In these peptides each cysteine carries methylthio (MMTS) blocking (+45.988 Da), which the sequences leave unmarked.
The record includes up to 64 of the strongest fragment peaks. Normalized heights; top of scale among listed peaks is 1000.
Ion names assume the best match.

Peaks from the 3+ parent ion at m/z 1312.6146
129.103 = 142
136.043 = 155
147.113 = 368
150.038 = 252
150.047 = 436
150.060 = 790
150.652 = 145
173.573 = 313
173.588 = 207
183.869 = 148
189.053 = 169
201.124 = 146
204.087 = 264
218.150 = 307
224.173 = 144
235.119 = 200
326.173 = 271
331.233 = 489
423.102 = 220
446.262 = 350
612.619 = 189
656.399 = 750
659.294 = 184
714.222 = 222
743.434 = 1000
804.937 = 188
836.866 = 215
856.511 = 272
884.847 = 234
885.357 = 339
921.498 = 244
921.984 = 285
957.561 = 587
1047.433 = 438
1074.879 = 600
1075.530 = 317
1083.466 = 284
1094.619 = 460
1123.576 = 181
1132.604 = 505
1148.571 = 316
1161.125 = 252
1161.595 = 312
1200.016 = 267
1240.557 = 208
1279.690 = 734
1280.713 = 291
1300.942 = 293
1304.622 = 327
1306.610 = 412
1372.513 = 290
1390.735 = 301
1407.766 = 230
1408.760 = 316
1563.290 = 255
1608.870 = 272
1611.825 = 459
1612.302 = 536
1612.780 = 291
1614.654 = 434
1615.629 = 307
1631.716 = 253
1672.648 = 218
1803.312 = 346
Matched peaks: 147.11 [y1 +K]; 218.15 [y2 +A]; 331.23 [y3 +L]; 446.26 [y4 +D]; 656.40 [y6 +PL]; 743.43 [y7 +S]; 856.51 [y8 +I]; 957.56 [y9 +T]; 1094.62 [y10 +H]; 1279.69 [y12 +GQ]; 1407.77 [y13 +Q]; 921.50 [y17^2+]; 1132.60 [y21^2+]; 1161.13 [y22^2+ +G]; 423.10 [b4]; 714.22 [b7 +AGY]; 1372.51 [b13]; 1614.65 [b15 +LE]; 884.85 [b17^2+ +GP]; 1047.43 [b20^2+ +PLD]; 129.10 [y1-H2O]; 201.12 [y2-NH3]; 1390.74 [y13-NH3]; 1123.58 [y21-H2O^2+]; 1631.72 [b31-NH3^2+]; 1306.61 [parent-NH3^3+]; 235.12 [internal PH]; 326.17 [internal PLD]; 659.29 [internal PHATHD]; 1408.76 [y13 iso1]
Peptide: CSDAAGYPHATHDLEGPPLDAYSIQGQHTISPLDLAK via the M+1 peak - uncertain; alternatively CSDAAGYPHATHDLEGPPLDAYSIQ(deam)GQHTISPLDLAK - outside chance
Either deamidation, or the instrument picked a heavier isotope.
Observed mass: 3934.822 Da (M+1 peak)

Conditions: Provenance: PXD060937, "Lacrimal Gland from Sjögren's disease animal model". The sample comes from Mus musculus. Conditions of this sample: material: lacrimal gland; strain: BALB/c; health: healthy control; time: 38 weeks of age; extract: urea lysate, S-Trap tryptic digest. Digest: trypsin. Spectra were acquired by HCD fragmentation; the instrument was Orbitrap Fusion ETD.